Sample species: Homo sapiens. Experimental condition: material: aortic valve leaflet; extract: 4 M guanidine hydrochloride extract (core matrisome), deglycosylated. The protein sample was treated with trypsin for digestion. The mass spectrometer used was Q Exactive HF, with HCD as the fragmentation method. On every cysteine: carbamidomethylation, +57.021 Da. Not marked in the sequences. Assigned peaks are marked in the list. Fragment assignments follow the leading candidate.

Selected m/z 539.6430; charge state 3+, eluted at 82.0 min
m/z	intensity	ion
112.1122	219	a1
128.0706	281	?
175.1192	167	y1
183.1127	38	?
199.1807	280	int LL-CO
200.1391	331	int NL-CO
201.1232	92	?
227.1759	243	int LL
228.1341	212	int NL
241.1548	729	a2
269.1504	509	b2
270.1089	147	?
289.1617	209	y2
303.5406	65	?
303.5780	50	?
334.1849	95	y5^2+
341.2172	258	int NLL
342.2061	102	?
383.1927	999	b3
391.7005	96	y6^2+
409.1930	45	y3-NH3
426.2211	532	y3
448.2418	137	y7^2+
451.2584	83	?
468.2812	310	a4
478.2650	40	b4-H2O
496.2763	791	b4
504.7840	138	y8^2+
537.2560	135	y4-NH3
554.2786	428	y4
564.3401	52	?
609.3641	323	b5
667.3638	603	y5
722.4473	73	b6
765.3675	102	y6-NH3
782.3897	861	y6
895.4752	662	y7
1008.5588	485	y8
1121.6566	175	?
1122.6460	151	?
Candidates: {"(+26)-LENLLLLDLQHNR": "90%"}
Monoisotopic mass: 1615.9046 Da
Mass error: +1.6 ppm
Cleavages seen: 11 of 12
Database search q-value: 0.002
Protein's organism: Homo sapiens
Order not shown by the fragments: L1-E2